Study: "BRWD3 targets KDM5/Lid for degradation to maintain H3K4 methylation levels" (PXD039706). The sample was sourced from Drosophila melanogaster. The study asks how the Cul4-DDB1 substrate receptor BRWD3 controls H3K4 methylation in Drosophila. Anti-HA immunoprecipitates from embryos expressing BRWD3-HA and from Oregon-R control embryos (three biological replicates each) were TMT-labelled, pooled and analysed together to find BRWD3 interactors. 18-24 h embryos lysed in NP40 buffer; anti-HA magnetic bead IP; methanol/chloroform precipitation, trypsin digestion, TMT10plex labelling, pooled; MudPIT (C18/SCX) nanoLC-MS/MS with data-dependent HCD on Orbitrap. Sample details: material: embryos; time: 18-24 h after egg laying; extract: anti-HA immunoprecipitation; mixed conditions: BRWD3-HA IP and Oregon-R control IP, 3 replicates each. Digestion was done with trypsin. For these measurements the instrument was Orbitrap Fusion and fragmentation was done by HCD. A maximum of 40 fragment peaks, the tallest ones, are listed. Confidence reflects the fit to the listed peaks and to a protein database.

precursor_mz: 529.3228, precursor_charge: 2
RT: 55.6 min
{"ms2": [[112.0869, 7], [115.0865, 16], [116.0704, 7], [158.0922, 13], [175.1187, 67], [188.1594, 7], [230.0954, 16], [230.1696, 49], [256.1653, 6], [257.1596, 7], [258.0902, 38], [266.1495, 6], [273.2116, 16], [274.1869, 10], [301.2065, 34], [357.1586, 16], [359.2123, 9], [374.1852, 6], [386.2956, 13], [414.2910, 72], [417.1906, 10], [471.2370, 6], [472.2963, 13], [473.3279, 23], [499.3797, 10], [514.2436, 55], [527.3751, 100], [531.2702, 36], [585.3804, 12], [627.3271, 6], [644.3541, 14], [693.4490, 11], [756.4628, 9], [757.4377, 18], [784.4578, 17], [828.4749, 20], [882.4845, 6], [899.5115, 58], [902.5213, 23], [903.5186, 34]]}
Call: (tmt)-AIIPC(cam)VR (99%)
Modifications: a TMT 6/10/11-plex tag on the N-terminus and carbamidomethylation on C5; Calculated mass: 1056.6317 Da; Precursor error: -0.6 ppm; Share of listed intensity explained: 71%; Observed mass: 1056.631 Da
Identified fragments: [(527.3751, "b3"), (414.2910, "b2"), (175.1187, "y1"), (514.2436, "y4-NH3"), (230.1696, "tag ion"), (258.0902, "PC(cam) internal"), (531.2702, "y4"), (301.2065, "b1"), (757.4377, "y6"), (784.4578, "b5"), (357.1586, "PC(cam)V internal"), (273.2116, "a1"), (230.0954, "PC(cam)-CO internal"), (644.3541, "y5"), (158.0922, "y1-NH3"), (386.2956, "a2"), (499.3797, "a3"), (274.1869, "y2"), (417.1906, "y3-NH3"), (756.4628, "a5"), (257.1596, "y2-NH3"), (112.0869, "immonium R-NH3"), (627.3271, "y5-NH3")]